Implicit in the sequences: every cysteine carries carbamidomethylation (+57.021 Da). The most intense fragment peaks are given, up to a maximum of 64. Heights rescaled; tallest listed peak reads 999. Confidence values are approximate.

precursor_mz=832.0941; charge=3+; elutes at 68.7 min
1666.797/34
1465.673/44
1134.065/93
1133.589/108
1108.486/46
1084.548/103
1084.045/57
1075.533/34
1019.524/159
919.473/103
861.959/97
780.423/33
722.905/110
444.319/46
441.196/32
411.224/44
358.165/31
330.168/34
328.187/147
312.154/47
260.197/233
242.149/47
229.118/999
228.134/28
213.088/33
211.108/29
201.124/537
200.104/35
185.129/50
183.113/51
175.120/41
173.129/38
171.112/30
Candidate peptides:
1. VEVETVDYDSTREIQSAQAIIK, high, 90%
Calculated monoisotopic mass: 2493.2599 Da
Error: +0.2 ppm
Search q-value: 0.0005
From protein: Alpha-macroglobulin receptor-binding domain-containing protein (DPMN_092859, A0A9D4L2A4)
Protein's organism: Dreissena polymorpha
Precursor neutral mass: 2493.260 Da
Matched peaks: {"185.129": "internal AI", "200.104": "internal AQ", "201.124": "a2", "211.108": "b2-H2O", "229.118": "b2", "242.149": "internal IQ", "260.197": "y2", "312.154": "internal VET-H2O", "328.187": "b3", "330.168": "internal VET", "444.319": "y4", "722.905": "y13++", "780.423": "y14++", "861.959": "y15++", "919.473": "y16++", "1019.524": "y18++", "1075.533": "y19-NH3++", "1084.045": "y19++", "1084.548": "y19++ 13C", "1133.589": "y20++"}

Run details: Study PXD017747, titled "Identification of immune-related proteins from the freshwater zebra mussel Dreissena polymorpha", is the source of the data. Taxon: Dreissena polymorpha. Protein cleavage by trypsin. Which instrument? Q Exactive HF.